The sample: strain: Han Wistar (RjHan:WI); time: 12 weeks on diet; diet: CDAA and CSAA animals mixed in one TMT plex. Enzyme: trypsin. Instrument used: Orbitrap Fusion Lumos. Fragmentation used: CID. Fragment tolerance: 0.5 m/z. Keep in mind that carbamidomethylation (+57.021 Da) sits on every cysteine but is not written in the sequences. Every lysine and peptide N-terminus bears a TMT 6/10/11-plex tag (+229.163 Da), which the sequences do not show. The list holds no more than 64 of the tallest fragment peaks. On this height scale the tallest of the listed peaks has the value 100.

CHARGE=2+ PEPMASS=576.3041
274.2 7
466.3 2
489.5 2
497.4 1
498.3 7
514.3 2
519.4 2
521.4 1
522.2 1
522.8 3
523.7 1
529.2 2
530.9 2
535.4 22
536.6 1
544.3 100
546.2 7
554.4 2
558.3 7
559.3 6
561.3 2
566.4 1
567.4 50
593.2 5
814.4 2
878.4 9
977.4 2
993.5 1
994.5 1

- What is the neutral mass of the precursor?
  Computed: 1150.594 Da. Method: (m/z − 1.00728) × 2.

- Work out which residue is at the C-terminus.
  Arginine (R)

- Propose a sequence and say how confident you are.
  #1 TM[Oxidation]DREVR | strong, 90%

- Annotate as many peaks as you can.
  y2 274.2, p-18(2+) 567.4, b3 593.2, b5 878.4

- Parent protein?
  Argininosuccinate synthase (Ass1, P09034), residues 301 to 307.

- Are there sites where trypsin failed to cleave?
  1, on the C-terminal side of R4.